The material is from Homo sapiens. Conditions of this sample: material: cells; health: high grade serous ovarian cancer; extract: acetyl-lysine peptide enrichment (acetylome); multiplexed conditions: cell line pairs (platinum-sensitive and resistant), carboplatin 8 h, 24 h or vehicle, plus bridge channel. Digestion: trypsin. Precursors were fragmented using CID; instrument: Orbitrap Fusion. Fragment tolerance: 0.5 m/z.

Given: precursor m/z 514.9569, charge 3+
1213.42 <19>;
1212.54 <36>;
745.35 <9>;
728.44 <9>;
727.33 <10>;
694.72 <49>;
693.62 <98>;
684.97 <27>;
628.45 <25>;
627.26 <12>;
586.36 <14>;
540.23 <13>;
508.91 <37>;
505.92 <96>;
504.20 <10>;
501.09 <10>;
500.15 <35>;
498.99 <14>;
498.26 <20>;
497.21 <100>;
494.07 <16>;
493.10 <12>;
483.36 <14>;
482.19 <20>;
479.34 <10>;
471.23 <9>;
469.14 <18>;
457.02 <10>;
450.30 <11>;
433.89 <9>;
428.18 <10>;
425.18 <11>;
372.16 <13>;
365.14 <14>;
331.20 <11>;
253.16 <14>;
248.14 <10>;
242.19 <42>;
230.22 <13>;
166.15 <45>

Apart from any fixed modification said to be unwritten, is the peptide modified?
Yes, this peptide has a TMT 6/10/11-plex tag on the N-terminus and acetylation on K7.

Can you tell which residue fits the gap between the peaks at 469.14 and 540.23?
The residue mass of alanine (A) is 71.04, which matches the gap of 71.09.

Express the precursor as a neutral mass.
Multiplying (m/z − 1.00728) by 3 gives a neutral mass of 1541.849 Da.

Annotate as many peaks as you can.
  166.15 y2++
  331.20 y2+
  365.14 b6++
  372.16 b2+
  428.18 y3-H2O+
  457.02 b11+++
  469.14 b3+
  500.15 y4-NH3+
  501.09 y4-NH3+ isotope
  508.91 parent-H2O+++
  540.23 b4+
  586.36 y10++
  627.26 b5+
  684.97 b11++
  1212.54 b10+
  1213.42 b10+ isotope

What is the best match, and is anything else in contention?
(+229.16)-AAPASTK(+42.01)QADRR 99%

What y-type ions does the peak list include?
y2 and y10.